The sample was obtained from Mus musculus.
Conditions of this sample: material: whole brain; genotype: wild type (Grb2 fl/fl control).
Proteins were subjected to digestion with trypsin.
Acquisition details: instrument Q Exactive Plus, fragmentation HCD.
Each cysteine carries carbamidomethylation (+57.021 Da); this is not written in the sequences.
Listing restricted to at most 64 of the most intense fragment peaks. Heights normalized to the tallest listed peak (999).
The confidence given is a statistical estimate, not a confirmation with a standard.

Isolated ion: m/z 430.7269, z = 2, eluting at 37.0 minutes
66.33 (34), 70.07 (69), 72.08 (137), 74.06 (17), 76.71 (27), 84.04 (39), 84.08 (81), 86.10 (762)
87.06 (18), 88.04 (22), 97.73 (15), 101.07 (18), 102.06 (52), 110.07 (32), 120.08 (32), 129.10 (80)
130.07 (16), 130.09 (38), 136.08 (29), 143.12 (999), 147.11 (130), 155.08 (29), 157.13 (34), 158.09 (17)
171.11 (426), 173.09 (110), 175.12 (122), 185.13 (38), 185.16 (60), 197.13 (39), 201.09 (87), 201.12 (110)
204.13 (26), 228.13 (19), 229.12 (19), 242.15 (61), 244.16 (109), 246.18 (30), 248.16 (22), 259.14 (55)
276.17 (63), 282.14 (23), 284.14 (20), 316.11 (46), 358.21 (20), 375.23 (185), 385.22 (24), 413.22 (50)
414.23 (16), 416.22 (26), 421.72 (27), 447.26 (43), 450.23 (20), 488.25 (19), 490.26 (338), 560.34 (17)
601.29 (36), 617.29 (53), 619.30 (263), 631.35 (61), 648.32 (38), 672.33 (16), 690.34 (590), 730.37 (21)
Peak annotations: 72.08 -> Imm-V, 74.06 -> Imm-T, 84.04 -> Imm-E-H2O, 86.10 -> Imm-L/I, 88.04 -> Imm-D, 102.06 -> Imm-E, 143.12 -> a2, 157.13 -> internal LA-CO, 158.09 -> y1-NH3, 171.11 -> b2, 173.09 -> internal AE-CO, 175.12 -> y1, 185.13 -> internal LA, 201.09 -> internal AE, 201.12 -> internal VT, 242.15 -> b3, 259.14 -> y2-NH3, 276.17 -> y2, 316.11 -> internal AED, 358.21 -> y3-NH3, 375.23 -> y3, 421.72 -> prec-H2O²⁺, 490.26 -> y4, 601.29 -> y5-H2O, 619.30 -> y5, 672.33 -> y6-H2O, 690.34 -> y6
Rank 1: GLAEDVTR
Match probability: 99%
Calculated mass: 859.4399 Da
Protein match: Paralemmin-1 (Palm, Q9Z0P4)